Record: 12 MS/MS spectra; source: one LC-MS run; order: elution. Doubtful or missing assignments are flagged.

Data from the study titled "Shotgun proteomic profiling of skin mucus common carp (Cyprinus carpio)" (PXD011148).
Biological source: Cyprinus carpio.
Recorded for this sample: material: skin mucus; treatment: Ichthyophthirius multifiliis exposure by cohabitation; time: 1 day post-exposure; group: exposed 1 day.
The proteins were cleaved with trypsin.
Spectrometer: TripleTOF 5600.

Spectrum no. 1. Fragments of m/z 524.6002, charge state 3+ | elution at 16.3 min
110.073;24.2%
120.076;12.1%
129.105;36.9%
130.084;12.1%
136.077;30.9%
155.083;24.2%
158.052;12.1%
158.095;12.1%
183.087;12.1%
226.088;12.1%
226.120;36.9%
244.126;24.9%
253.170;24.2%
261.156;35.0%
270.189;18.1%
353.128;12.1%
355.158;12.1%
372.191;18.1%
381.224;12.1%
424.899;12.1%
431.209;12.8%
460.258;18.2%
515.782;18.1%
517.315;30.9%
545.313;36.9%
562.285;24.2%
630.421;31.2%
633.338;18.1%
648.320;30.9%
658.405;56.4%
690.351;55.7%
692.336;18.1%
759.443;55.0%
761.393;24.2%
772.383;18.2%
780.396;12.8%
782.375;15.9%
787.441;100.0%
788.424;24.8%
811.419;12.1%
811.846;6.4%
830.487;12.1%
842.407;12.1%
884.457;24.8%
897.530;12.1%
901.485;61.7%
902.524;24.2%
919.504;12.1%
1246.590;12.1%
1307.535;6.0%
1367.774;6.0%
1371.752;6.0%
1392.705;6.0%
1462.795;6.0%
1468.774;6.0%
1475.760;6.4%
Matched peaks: 261.156 -> y2 +NK, 460.258 -> b4, 648.320 -> b6 +MG, 562.285 -> b10++, 244.126 -> y2-NH3
First choice: MSLKMGINFTTSNK
Posterior probability: 0.75
Precursor neutral mass: 1570.779 Da

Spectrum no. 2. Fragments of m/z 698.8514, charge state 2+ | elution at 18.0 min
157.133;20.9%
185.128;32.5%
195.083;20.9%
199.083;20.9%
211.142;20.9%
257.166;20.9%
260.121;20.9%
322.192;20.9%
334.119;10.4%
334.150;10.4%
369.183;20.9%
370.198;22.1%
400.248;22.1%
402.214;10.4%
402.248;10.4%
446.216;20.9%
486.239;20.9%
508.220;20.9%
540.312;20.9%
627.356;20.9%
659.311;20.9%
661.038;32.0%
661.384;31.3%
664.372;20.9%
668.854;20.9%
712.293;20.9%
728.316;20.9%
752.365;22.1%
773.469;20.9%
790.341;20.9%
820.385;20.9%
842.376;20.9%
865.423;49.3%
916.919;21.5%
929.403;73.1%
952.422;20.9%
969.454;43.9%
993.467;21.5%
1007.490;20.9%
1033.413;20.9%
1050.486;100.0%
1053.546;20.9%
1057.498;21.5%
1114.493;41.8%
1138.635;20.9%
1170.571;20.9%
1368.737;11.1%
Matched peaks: none made
First choice: no confident match
Precursor neutral mass: 1395.688 Da

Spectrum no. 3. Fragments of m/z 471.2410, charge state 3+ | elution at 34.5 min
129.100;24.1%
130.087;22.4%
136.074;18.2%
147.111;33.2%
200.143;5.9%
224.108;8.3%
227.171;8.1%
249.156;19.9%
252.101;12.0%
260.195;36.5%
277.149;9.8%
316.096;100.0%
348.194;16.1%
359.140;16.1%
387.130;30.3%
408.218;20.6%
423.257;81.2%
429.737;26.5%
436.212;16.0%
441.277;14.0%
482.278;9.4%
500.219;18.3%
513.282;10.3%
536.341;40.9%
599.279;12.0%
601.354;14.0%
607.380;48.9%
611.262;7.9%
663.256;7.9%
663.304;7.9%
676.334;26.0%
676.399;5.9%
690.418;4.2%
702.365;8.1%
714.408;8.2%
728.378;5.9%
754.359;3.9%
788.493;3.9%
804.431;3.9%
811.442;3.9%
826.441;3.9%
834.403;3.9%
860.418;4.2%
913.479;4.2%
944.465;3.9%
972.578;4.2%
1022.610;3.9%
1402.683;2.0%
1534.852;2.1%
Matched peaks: none made
First choice: unassigned
Precursor neutral mass: 1410.701 Da

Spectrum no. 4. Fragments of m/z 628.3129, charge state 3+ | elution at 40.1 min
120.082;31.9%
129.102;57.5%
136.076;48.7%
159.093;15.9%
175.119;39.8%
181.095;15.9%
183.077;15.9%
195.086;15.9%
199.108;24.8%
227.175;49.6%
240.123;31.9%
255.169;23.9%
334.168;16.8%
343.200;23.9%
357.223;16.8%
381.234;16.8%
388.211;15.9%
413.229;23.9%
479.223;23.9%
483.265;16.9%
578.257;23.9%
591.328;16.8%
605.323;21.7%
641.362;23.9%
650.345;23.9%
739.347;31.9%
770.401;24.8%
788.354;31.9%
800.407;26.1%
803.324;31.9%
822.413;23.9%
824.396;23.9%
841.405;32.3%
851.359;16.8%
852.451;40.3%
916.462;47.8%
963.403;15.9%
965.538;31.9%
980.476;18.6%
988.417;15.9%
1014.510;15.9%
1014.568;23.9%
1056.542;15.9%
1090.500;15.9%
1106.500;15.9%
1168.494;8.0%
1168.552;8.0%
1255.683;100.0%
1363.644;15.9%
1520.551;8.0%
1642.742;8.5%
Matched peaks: none made
First choice: unknown
Precursor neutral mass: 1881.917 Da

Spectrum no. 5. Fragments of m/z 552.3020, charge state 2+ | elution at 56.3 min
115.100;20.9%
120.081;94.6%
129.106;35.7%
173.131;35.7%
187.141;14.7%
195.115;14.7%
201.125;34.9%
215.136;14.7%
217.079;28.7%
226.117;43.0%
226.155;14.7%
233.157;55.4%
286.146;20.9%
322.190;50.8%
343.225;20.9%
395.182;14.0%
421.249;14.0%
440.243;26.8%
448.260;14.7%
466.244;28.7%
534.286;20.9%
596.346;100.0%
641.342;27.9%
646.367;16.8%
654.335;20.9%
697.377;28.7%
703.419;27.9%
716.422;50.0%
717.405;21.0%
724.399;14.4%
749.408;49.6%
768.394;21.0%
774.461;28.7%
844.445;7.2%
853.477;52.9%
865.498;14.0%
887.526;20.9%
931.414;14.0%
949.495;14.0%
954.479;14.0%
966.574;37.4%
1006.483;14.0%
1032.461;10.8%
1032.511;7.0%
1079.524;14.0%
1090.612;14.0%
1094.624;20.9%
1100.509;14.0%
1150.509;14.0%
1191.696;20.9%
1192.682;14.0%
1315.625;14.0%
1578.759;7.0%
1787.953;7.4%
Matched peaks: none made
First choice: none found
Precursor neutral mass: 1102.589 Da

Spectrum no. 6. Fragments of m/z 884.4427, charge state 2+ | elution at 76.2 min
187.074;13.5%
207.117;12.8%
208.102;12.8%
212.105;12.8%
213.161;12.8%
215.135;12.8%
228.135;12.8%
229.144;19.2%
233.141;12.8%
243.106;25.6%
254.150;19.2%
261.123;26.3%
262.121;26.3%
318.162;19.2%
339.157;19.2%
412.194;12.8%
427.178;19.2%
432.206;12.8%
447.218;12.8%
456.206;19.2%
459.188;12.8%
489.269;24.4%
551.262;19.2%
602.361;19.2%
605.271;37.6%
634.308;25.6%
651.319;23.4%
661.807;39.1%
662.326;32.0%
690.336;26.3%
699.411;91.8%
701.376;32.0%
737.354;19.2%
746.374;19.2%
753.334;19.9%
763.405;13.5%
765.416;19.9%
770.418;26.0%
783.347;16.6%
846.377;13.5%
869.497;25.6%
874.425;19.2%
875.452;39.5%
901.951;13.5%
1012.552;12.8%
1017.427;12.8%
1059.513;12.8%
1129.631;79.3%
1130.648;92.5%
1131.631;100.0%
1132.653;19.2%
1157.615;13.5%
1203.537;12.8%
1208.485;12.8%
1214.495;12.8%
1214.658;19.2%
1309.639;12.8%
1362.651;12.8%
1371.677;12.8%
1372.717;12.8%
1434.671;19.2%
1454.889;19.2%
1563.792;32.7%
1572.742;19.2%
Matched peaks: none made
First choice: unassigned
Precursor neutral mass: 1766.871 Da

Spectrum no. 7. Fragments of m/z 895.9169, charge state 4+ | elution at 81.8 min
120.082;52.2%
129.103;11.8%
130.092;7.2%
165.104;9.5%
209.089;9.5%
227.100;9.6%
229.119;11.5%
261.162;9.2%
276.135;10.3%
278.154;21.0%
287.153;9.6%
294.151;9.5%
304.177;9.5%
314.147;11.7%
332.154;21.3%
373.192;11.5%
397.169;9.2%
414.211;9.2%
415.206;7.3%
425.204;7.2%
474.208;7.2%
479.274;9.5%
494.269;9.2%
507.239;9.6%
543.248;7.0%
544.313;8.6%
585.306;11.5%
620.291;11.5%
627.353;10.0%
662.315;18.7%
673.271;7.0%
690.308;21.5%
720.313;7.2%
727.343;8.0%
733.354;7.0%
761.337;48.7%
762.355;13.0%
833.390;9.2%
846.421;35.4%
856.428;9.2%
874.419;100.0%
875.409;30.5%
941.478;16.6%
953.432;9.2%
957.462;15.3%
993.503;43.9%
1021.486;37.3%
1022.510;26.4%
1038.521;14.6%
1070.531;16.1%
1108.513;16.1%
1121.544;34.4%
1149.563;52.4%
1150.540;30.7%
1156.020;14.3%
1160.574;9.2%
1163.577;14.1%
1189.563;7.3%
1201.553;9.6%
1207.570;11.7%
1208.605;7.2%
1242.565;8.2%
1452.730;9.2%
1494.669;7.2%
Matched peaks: none made
First choice: unknown
Precursor neutral mass: 3579.638 Da

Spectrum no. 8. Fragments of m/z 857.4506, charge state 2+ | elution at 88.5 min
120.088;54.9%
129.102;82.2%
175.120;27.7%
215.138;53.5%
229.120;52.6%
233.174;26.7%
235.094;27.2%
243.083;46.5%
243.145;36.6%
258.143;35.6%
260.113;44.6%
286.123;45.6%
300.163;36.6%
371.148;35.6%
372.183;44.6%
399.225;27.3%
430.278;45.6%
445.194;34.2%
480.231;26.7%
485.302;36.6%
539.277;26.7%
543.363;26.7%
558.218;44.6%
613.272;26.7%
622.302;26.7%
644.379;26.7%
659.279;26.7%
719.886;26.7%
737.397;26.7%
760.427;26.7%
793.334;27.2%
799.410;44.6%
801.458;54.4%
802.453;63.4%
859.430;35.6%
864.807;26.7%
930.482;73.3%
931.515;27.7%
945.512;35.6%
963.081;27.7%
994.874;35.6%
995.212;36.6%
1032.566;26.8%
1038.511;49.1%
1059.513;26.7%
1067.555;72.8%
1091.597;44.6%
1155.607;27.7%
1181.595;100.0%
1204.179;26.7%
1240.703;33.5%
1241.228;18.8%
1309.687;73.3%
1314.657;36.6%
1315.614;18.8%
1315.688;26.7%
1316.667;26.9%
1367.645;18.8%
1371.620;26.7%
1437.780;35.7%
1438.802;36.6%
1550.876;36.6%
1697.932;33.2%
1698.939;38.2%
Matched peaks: none made
First choice: no reliable match
Precursor neutral mass: 1712.887 Da

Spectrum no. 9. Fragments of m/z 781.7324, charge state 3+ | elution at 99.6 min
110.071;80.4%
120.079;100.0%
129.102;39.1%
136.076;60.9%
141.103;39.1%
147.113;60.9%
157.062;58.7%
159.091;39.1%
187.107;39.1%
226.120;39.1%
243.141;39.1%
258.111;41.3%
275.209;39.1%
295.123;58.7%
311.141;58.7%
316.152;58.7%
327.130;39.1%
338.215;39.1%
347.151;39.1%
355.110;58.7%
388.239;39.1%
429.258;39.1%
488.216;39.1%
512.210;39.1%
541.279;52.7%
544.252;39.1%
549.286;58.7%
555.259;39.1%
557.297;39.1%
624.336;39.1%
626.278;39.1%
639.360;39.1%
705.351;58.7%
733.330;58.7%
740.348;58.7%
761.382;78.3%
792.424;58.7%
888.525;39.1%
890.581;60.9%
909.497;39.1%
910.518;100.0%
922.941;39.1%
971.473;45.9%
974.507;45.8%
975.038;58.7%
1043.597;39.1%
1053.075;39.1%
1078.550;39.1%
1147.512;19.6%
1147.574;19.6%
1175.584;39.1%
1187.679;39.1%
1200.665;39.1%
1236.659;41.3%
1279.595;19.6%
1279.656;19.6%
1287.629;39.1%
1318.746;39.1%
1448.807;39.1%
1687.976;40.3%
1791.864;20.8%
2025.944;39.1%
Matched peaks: none made
First choice: unknown
Precursor neutral mass: 2342.175 Da

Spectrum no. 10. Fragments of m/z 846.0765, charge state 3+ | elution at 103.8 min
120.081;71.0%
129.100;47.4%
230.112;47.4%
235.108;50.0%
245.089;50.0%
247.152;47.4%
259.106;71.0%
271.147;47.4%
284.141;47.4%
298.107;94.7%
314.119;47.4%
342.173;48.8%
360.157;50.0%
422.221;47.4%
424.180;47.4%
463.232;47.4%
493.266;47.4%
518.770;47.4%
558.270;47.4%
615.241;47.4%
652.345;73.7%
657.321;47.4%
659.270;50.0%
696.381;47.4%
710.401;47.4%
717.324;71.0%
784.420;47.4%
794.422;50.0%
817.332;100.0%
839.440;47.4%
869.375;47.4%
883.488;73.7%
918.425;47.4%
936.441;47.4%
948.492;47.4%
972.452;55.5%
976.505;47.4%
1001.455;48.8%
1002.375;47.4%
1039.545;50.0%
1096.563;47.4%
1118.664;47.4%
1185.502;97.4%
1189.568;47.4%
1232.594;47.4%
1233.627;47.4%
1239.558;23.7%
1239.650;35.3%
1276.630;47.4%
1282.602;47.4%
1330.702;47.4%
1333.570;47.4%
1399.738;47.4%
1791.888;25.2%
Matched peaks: none made
First choice: no reliable match
Precursor neutral mass: 2535.208 Da

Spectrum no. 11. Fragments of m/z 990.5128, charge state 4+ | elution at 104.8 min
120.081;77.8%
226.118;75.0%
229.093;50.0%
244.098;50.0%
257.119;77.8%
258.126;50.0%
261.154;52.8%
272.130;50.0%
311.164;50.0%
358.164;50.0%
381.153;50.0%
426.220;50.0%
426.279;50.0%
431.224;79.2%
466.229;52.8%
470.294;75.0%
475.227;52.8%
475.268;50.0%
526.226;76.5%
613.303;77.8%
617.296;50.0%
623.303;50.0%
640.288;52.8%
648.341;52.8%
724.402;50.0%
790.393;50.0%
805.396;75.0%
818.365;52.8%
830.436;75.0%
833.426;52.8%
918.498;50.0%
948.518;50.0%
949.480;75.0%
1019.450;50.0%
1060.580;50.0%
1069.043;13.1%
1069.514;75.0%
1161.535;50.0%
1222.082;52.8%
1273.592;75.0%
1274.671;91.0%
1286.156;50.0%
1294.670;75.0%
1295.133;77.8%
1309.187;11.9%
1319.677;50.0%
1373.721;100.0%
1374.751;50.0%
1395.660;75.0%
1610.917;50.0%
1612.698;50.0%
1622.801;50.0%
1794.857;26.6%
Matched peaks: none made
First choice: not identified
Precursor neutral mass: 3958.022 Da

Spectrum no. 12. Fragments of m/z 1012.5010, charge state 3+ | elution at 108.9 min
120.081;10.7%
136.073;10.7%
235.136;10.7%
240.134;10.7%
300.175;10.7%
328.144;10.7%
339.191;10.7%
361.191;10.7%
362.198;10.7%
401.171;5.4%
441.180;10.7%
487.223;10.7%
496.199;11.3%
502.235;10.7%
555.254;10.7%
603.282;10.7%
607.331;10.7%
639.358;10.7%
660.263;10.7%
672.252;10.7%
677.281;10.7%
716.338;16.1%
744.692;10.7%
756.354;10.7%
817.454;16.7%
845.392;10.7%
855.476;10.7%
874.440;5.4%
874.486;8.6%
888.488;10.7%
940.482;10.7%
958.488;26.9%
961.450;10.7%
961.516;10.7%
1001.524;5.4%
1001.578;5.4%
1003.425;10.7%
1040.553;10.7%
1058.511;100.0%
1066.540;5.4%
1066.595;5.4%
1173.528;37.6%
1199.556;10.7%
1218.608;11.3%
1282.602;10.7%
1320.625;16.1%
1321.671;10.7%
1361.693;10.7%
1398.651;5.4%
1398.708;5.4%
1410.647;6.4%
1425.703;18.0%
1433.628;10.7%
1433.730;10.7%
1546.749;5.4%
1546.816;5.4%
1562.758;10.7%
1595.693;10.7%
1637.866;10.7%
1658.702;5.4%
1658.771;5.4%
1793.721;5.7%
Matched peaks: 361.191 -> y3 +GER, 874.440 -> y8, 1058.511 -> y10 +PS, 1173.528 -> y11 +D, 1320.625 -> y12 +F, 1433.730 -> y13 +L, 1562.758 -> y14 +E, 855.476 -> b8, 1658.771 -> y15-NH3, 603.282 -> internal PETFQ, 120.081 -> F immonium, 136.073 -> Y immonium
First choice: SYPSPIIPETFQLELFDPSNNATIGER
Posterior probability: 0.90
Calculated mass: 3034.4924 Da
Matched intensity: 32%
Precursor neutral mass: 3034.481 Da